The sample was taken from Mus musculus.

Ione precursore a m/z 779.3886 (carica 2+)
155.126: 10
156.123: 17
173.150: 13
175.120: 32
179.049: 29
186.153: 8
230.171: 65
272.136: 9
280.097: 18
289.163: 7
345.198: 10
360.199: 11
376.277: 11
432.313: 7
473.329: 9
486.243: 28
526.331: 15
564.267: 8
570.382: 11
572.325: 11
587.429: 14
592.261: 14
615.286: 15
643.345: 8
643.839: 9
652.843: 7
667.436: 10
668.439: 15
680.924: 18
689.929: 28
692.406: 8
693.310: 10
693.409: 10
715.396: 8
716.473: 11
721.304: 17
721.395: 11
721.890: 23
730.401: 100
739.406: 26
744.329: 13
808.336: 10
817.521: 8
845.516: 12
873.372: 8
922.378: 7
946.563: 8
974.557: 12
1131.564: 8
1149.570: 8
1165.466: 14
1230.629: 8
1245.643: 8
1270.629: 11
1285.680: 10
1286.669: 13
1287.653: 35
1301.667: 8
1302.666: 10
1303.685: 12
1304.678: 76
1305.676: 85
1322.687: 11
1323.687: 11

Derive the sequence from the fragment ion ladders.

Precursor m/z = 779.3886, charge = 2+, neutral mass = 1556.763 Da.

Start at 19.018 (water plus a proton) and follow the y series from the C-terminus:
y1 175.120: +156.102 = R
y2 289.163: +114.043 = N
y3 360.199: +71.036 = A
Whole peptide (MH+) minus the last y ion: 1197.57 = unidentified residues

In the b series, reading runs from the N-terminus and begins at a proton (1.007):
b1 587.429: +586.422 = K(+229.16) with the terminal +229.16
b2 716.473: +129.044 = E
b3 845.516: +129.043 = E
b4 974.557: +129.041 = E

The complement of y 360.199 lies 224.02 from b 974.557: unidentified residues

Sequence with mass gaps: [+229.1629]-K[+229.1629]EEE[gap 224.02]ANR.

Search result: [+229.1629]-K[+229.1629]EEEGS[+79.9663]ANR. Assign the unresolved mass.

224.02 Da is GS[+79.9663], whose residues add up to 224.020.
Calculated mass 1556.760 Da; observed 1556.763 Da.

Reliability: 99%
Assignments: 175.120 y_1; 230.171 whole tag; 272.136 y_2-NH3; 289.163 y_2; 360.199 y_3; 486.243 y_5-H3PO4; 587.429 b_1; 615.286 y_6-H3PO4; 643.345 b_8-H3PO4(2+); 643.839 b_8-H3PO4(2+) iso1; 716.473 b_2; 730.401 prec-H3PO4(2+); 744.329 y_7-H3PO4; 817.521 a_3; 845.516 b_3; 873.372 y_8-H3PO4; 946.563 a_4; 974.557 b_4; 1285.680 b_8-H3PO4; 1286.669 b_8-H3PO4 iso1